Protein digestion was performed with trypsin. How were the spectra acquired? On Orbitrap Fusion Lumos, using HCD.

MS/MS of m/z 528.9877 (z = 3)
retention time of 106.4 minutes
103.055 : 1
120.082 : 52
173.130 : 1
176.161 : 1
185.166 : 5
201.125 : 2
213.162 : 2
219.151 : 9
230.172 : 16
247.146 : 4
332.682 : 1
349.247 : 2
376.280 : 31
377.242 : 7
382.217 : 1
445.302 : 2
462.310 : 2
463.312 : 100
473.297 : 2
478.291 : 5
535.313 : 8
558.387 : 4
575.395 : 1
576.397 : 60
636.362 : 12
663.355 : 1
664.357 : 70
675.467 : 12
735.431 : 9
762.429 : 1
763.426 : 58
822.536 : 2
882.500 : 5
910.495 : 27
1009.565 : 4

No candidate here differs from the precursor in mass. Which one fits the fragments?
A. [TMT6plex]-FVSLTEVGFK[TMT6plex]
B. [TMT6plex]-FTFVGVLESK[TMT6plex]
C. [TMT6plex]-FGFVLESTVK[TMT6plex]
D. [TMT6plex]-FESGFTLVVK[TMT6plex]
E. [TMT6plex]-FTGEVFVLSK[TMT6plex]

E - [TMT6plex]-FTGEVFVLSK[TMT6plex]. Tally of matched b and y ions: 2 for A, 4 for B, 4 for C, 2 for D and 12 for E.

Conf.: very strong, 99%
Ion assignments:
* 463.312 = y2
* 664.357 = b4
* 576.397 = y3
* 763.426 = b5
* 120.082 = imm. F
* 376.280 = y1
* 910.495 = b6
* 230.172 = intact tag
* 675.467 = y4
* 636.362 = a4
* 735.431 = a5
* 219.151 = int. VF-CO
* 535.313 = b3
* 377.242 = b1
* 185.166 = int. VL-CO
* 882.500 = a6
* 478.291 = b2
* 558.387 = y3-H2O
* 1009.565 = b7
* 247.146 = int. VF
* 445.302 = y2-H2O
* 822.536 = y5
* 349.247 = a1
* 213.162 = int. VL
* 201.125 = int. LS
* 173.130 = int. LS-CO